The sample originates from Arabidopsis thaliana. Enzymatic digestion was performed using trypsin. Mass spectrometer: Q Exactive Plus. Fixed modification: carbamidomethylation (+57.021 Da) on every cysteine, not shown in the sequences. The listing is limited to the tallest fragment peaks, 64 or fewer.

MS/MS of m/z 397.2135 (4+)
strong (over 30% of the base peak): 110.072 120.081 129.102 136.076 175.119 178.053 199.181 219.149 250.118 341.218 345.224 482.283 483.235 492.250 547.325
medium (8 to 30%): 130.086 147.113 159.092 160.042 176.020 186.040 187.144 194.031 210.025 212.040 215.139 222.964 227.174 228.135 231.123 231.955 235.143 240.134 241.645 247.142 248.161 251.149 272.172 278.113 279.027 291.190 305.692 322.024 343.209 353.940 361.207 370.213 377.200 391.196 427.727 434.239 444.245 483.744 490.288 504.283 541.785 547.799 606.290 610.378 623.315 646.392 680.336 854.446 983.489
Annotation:
175.12: y1 +R
345.22: y3 +GI
482.28: y4 +H
241.65: y4^2
610.38: y5 +K
305.69: y5^2
370.21: y6^2 +E
247.14: y6^3
854.45: y7 +D
427.73: y7^2
983.49: y8 +E
492.25: y8^2
541.79: y9^2 +V
623.32: y10^2 +Y
680.34: y11^2 +N
227.17: b2 +II
341.22: b3 +N
504.28: b4 +Y
361.21: y6-H2O^2
199.18: a2
228.14: internal-IN
250.12: internal-NY-CO
278.11: internal-NY
391.20: internal-INY
110.07: H immonium
136.08: Y immonium
Sequence: IINYVEDEKHGIR
Confidence: secure
Close rivals: nothing close
Calculated mass: 1584.8260 Da
Error: -0.7 ppm
Matched intensity: 43%
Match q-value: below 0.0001
Measured neutral mass: 1584.825 Da
Order not shown by the fragments: G11-I12